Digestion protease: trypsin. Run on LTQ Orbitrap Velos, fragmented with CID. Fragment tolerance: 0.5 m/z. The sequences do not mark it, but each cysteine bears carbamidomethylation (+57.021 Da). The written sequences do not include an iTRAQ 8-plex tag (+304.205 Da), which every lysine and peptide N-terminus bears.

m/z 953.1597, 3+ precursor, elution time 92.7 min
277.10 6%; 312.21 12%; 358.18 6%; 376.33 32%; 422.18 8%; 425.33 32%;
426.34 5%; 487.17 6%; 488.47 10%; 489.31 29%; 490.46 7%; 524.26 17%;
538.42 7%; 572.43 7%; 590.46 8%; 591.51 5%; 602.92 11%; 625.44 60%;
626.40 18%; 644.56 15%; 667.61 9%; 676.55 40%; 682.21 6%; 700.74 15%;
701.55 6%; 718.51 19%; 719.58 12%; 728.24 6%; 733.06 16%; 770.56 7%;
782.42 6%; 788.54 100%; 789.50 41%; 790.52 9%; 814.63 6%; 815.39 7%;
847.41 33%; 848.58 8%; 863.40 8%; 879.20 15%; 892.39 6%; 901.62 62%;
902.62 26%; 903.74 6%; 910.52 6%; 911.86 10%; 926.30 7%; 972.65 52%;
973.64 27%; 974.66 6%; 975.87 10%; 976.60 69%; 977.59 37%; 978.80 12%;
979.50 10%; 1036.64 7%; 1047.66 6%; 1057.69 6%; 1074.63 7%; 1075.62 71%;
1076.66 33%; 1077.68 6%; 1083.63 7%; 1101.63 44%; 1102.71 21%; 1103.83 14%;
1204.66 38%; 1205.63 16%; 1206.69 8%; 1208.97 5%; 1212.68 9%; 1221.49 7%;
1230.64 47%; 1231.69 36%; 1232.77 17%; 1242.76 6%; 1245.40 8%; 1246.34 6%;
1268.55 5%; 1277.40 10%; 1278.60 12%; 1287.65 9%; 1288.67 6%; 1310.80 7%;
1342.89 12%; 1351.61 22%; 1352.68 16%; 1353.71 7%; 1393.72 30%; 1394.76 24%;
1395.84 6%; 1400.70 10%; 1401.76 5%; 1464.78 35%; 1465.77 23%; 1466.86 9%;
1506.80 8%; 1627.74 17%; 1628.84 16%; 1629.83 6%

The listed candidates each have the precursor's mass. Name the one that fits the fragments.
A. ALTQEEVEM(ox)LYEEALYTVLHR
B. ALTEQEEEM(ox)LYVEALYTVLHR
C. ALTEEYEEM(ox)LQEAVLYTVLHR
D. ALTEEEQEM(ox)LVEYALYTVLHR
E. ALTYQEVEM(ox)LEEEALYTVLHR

ALTQEEVEM(ox)LYEEALYTVLHR, option A. b and y ions matched to peaks: 24 for A, 16 for B, 11 for C, 15 for D and 14 for E.

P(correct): 99%
Fragment assignments:
* 312.21 = y2
* 425.33 = y3
* 524.26 = y4
* 625.44 = y5
* 788.54 = y6
* 901.62 = y7
* 972.65 = y8
* 1101.63 = y9
* 1230.64 = y10
* 1393.72 = y11
* 1506.80 = y12
* 376.33 = b1
* 489.31 = b2
* 590.46 = b3
* 718.51 = b4
* 847.41 = b5
* 976.60 = b6
* 1075.62 = b7
* 1204.66 = b8
* 602.92 = b8++
* 1351.61 = b9
* 676.55 = b9++
* 1464.78 = b10
* 733.06 = b10++
* 1627.74 = b11
* 814.63 = b11++
* 879.20 = b12++
* 1083.63 = y9-H2O
* 1212.68 = y10-H2O
* 572.43 = b3-H2O
* 1057.69 = b7-H2O
* 1047.66 = a7
* 426.34 = y3 13C
* 490.46 = b2 13C
* 626.40 = y5 13C
* 719.58 = b4 13C
* 789.50 = y6 13C
* 848.58 = b5 13C
* 902.62 = y7 13C
* 973.64 = y8 13C
* 977.59 = b6 13C
* 1076.66 = b7 13C
* 1102.71 = y9 13C
* 1205.63 = b8 13C
* 1231.69 = y10 13C
* 1352.68 = b9 13C
* 1394.76 = y11 13C
* 1465.77 = b10 13C
* 1628.84 = b11 13C